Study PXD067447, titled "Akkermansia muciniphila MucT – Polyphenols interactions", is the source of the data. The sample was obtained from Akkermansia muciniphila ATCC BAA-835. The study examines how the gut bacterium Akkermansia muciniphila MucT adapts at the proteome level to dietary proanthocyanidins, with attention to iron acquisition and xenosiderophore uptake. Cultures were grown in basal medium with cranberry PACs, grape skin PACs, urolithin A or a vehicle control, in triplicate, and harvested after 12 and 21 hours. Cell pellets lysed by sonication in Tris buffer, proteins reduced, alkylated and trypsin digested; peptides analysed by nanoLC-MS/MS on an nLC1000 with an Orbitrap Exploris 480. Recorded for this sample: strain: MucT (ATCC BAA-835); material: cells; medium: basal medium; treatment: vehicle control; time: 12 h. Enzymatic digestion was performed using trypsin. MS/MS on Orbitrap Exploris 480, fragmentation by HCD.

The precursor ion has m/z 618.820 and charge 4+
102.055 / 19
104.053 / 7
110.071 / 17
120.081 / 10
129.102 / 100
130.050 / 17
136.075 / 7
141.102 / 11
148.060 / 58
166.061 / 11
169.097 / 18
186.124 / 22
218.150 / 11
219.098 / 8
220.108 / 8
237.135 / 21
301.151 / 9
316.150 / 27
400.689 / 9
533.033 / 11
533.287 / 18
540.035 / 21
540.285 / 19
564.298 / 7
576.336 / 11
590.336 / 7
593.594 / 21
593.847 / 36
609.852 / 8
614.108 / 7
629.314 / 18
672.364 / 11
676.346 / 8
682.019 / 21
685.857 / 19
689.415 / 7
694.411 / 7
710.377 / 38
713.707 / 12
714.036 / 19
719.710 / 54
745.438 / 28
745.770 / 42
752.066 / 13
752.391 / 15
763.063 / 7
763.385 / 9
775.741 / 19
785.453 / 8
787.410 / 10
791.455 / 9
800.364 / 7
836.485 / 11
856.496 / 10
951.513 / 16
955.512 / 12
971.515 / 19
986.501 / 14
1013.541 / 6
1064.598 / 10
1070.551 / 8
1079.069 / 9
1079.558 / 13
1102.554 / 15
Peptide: GKDAYQHLTDKIMDAIRSLPAE
Match confidence: 0.99
Modifications: none; Theoretical neutral mass: 2471.2479 Da; Intensity explained: 42%
Matched peaks: 102.055 -> Imm-E, 104.053 -> Imm-M, 110.071 -> Imm-H, 130.050 -> y1-H2O, 136.075 -> Imm-Y, 148.060 -> y1, 169.097 -> b2-NH3, 186.124 -> b2, 219.098 -> y2, 301.151 -> b3, 316.150 -> y3, 400.689 -> b7^2, 629.314 -> b11^2, 672.364 -> y6, 682.019 -> b18^3, 685.857 -> b12^2, 719.710 -> b19^3, 752.066 -> b20^3, 763.063 -> y20^3, 775.741 -> b21^3, 785.453 -> y7, 800.364 -> b7, 856.496 -> y8, 971.515 -> y9, 1070.551 -> b19-NH3^2, 1079.069 -> b19^2, 1102.554 -> y10